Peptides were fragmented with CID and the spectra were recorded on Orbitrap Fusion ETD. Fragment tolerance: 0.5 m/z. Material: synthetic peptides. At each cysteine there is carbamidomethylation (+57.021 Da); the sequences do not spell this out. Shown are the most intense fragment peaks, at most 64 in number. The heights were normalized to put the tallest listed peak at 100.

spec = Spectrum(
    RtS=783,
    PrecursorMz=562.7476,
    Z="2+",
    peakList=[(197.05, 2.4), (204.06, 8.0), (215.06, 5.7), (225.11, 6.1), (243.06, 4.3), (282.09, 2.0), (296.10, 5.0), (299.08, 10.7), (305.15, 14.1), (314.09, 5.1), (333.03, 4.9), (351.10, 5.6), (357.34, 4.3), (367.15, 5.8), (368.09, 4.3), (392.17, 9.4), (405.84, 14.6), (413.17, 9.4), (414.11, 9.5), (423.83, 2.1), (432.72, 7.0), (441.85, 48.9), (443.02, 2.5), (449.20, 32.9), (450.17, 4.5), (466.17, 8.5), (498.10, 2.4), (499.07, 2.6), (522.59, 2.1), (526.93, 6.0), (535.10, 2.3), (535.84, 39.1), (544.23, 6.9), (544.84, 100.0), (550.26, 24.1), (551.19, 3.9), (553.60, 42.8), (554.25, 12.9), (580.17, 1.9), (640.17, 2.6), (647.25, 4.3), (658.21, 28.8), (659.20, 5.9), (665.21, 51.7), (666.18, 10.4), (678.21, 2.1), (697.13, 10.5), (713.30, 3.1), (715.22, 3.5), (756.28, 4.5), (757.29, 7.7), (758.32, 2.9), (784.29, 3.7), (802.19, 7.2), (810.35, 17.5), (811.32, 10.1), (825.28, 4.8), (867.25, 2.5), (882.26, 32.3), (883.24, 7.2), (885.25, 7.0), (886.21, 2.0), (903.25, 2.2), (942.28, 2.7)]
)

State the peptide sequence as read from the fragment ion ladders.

The precursor sits at m/z 562.7476 with charge 2+, so the neutral mass is 1123.481 Da.

y series | from C-terminus | start H2O + H+ (19.018):
y2 204.06: +185.04 = possibly A + N, or G + K/Q (order not shown)
y3 305.15: +101.09 = T
y4 392.17: +87.02 = S
y5 449.20: +57.03 = G
y6 550.26: +101.06 = T
y7 665.21: +114.95 = D
y8 825.28: +160.07 = C(+57.02)
y9 882.26: +56.98 = G
The gap from the last y ion to the whole peptide (MH+) is 242.23, which corresponds to possibly E + L/I, or K/Q + N (order not shown)

Partial sequence: <242.23>GCDTGST<185.04>.

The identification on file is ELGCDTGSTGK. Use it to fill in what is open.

242.23 = EL (calculated 242.127)
185.04 = GK (calculated 185.116)
Total: 1123.482 Da calculated, 1123.481 Da from the precursor.

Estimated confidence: 99%
Peaks accounted for:
| m/z | ion |
|---|---|
| 665.21 | y7 |
| 441.85 | y9²⁺ |
| 553.60 | prec-H2O²⁺ |
| 449.20 | y5 |
| 882.26 | y9 |
| 658.21 | b6-H2O |
| 550.26 | y6 |
| 305.15 | y3 |
| 666.18 | y7 M+1 |
| 392.17 | y4 |
| 413.17 | y8²⁺ |
| 204.06 | y2 |
| 802.19 | b8-H2O |
| 883.24 | y9 M+1 |
| 659.20 | b6-H2O M+1 |
| 215.06 | a2 |
| 825.28 | y8 |
| 450.17 | y5 M+1 |
| 647.25 | y7-H2O |
| 243.06 | b2 |
| 551.19 | y6 M+1 |
| 715.22 | b7-H2O |
| 903.25 | b9-H2O |
| 282.09 | b3-H2O |